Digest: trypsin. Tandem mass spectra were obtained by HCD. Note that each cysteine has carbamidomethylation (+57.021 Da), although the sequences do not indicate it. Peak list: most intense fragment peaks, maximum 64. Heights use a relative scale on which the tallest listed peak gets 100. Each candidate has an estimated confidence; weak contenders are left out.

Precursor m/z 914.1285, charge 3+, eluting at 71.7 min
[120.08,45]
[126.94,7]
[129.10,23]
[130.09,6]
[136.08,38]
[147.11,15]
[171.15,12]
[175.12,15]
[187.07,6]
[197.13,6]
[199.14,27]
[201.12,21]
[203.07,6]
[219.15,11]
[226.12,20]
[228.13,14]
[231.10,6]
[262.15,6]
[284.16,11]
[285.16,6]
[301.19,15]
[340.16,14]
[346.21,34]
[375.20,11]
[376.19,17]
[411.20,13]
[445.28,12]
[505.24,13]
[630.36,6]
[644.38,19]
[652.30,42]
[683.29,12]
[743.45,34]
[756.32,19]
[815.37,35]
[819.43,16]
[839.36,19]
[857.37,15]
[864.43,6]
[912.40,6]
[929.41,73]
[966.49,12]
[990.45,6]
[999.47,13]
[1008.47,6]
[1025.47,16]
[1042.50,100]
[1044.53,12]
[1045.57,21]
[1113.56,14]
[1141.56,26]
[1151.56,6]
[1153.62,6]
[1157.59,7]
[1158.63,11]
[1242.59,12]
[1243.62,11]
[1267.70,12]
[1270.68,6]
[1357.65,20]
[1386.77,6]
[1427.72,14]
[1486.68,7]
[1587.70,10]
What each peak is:
175.12,y1 +R
262.15,y2 +S
376.19,y3 +N
505.24,y4 +E
652.30,y5 +F
815.37,y6 +Y
929.41,y7 +N
1042.50,y8 +L
1141.56,y9 +V
1486.68,y12 +EDT
999.47,y17²⁺
199.14,b2 +VV
346.21,b3 +F
445.28,b4 +V
630.36,b6 +QG
743.45,b7 +L
1025.47,y8-NH3
990.45,y17-H2O²⁺
171.15,a2
201.12,int TV
226.12,int PQ
228.13,int VQ
231.10,int TE
285.16,int VQG
340.16,int PQN
375.20,int FVQ
411.20,int PQNA
120.08,Imm-F
136.08,Imm-Y
Sequence: VVFVQGLPQNATEDTVLNYFENSR
Chance of being right: 0.99
Elemental formula: C122H186N32O40; Monoisotopic mass: 2739.3504 Da; Precursor error: +4.8 ppm; Share of listed intensity explained: 63%; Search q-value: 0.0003; Precursor neutral mass: 2739.364 Da